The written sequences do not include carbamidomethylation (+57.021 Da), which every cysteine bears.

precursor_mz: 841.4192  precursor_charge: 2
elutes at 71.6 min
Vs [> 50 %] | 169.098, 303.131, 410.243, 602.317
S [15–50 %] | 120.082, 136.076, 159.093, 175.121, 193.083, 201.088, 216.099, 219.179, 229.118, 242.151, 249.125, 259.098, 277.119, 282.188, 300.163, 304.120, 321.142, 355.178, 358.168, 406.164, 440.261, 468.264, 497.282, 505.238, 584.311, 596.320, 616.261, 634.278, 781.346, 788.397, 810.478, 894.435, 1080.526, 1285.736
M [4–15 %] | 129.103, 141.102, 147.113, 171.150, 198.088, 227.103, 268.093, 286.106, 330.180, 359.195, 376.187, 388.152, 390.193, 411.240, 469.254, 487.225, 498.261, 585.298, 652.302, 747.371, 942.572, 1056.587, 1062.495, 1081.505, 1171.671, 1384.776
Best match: EFVEEFIWPAIQSS, 0.99
Molecular formula: C80H112N16O24 | Calculated monoisotopic mass: 1680.8035 Da | Precursor mass error: +12.1 ppm | Intensity explained: 62% | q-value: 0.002 | Protein: Argininosuccinate synthase (ASS1, P00966) | Residues: 67-80 | Species: Homo sapiens | Measured neutral mass: 1680.824 Da
Explained peaks:
120.082 immonium F
141.102 internal PA-28
159.093 immonium W
169.098 internal PA
193.083 y2
198.088 internal QS-18
216.099 internal QS
229.118 internal VE
242.151 internal IQ
249.125 a2
277.119 b2
303.131 y3-18
304.120 y3-17
321.142 y3
355.178 internal WPA
376.187 b3
388.152 internal EEF-18
406.164 internal EEF
410.243 internal PAIQ
468.264 internal IWPA
487.225 b4-18
505.238 b4
584.311 y6-18
585.298 y6-17
602.317 y6
616.261 b5-18
634.278 b5
781.346 b6
788.397 y7
894.435 b7
1062.495 b8-18
1080.526 b8

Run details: Sample species: Homo sapiens. The proteins were cleaved with trypsin. The instrument in this experiment was Q Exactive HF; ions were fragmented by HCD.